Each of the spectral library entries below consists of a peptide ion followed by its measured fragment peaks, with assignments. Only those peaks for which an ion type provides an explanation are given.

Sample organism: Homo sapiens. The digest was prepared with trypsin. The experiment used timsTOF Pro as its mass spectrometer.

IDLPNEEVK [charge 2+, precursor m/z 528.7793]
229.119 8 b(2)
341.146 19 PNE internal
357.217 7 y(3)-H2O
373.137 6 NEE internal
375.230 7 y(3)
414.732 5 y(7)²⁺
470.191 24 PNEE internal
486.256 5 y(4)-H2O
504.266 14 y(4)
569.260 11 PNEEV internal
601.288 18 y(5)-NH3
618.307 16 y(5)
682.337 5 b(6)
698.327 8 y(6)-NH3
715.363 100 y(6)
828.447 37 y(7)
943.475 36 y(8)
How sure: 90%

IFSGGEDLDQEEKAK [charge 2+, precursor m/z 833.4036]
233.168 10 a(2)
261.161 11 b(2)
475.286 11 y(4)
604.334 20 y(5)
651.304 5 y(12)-NH3²⁺
659.818 17 y(12)²⁺
703.325 100 y(13)²⁺
706.299 8 b(7)
732.389 30 y(6)
776.862 42 y(14)²⁺
819.379 12 b(8)
824.399 11 precursor-H2O²⁺
824.899 14 precursor-NH3²⁺
847.415 30 y(7)
934.432 6 b(9)
960.493 7 y(8)
1075.523 14 y(9)
1261.593 7 y(11)
1318.604 14 y(12)
1405.640 35 y(13)
How sure: 99%